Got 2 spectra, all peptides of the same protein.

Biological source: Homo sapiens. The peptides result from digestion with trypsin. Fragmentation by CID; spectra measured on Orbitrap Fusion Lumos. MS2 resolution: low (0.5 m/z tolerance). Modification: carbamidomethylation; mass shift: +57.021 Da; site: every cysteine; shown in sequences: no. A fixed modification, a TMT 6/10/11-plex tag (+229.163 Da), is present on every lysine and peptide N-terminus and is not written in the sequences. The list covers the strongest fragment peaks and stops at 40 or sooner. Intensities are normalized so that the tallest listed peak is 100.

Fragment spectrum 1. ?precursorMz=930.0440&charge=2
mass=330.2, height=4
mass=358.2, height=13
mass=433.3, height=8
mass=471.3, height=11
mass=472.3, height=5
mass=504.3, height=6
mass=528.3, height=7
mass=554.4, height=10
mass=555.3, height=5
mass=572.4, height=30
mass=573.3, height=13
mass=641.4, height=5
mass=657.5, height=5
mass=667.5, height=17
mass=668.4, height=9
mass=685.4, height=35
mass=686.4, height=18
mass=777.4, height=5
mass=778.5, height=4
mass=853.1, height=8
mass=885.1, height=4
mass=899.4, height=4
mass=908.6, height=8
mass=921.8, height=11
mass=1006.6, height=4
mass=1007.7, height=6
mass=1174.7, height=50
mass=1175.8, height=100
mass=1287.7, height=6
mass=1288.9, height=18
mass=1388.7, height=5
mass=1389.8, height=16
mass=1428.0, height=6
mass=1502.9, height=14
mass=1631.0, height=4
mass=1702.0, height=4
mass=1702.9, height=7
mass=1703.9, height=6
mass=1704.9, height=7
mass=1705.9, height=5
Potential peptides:
- QLTLPATQCLAGK: secure, 99%
Peak assignments: 433.3 [y2], 504.3 [y3], 777.4 [y5], 1006.6 [y7], 1174.7 [y9], 1287.7 [y10], 1388.7 [y11], 358.2 [b1], 471.3 [b2], 572.4 [b3], 685.4 [b4], 554.4 [b3-H2O], 667.5 [b4-H2O], 330.2 [a1], 657.5 [a4], 921.8 [parent-NH3(2+)], 472.3 [b2 13C], 573.3 [b3 13C], 686.4 [b4 13C]

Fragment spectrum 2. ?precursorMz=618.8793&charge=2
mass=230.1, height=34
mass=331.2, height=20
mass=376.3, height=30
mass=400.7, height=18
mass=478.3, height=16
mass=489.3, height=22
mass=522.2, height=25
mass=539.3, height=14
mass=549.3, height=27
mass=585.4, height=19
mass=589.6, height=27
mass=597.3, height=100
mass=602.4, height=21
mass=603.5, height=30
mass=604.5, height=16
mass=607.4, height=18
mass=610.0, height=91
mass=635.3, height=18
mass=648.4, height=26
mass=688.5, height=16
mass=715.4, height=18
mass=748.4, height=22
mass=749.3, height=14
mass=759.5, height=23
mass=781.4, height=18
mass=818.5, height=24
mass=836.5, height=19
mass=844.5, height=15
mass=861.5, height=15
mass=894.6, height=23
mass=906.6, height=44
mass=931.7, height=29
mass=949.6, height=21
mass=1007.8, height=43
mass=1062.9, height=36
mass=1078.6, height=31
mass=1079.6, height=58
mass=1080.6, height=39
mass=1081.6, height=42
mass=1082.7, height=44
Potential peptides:
- TFAVTSILR: secure, 99%
Peak assignments: 688.5 [y6], 759.5 [y7], 906.6 [y8], 331.2 [b1], 478.3 [b2], 549.3 [b3], 648.4 [b4], 836.5 [b6], 949.6 [b7], 818.5 [b6-H2O], 610.0 [parent-H2O(2+)]

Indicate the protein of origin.
Immunoglobulin heavy constant alpha 1 (IGHA1, P01876).

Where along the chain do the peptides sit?
QLTLPATQCLAGK (69-81), TFAVTSILR (291-299).

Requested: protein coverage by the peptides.
22 of 398 residues (6%).